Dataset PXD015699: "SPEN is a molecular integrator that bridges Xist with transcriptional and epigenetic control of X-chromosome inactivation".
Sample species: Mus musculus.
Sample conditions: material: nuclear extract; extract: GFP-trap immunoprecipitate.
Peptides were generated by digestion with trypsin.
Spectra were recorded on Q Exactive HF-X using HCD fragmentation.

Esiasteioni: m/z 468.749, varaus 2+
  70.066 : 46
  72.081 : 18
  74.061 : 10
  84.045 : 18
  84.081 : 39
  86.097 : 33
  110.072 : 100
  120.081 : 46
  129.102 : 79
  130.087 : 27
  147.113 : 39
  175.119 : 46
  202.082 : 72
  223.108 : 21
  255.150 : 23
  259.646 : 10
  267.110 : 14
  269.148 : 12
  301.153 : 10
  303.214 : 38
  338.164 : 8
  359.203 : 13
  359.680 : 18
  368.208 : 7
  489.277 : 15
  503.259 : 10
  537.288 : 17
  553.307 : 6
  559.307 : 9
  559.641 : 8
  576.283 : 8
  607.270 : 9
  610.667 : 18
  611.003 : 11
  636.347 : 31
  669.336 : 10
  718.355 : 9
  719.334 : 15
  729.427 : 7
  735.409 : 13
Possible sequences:
* SNVFADKR (confidence 99%)
Mods: none; Intensity explained: 37%; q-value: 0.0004; Protein match: Nucleolar protein 14 (Nop14, Q8R3N1); Precursor neutral mass: 935.483 Da; Order not fixed by the main ion series: S1-N2, A5-D6
Annotated peaks: 72.081 V immonium, 84.081 K-NH3 immonium, 120.081 F immonium, 175.119 y1, 202.082 b2, 301.153 b3, 303.214 y2, 359.203 y6-H2O++, 368.208 y6++, 489.277 y4, 636.347 y5, 735.409 y6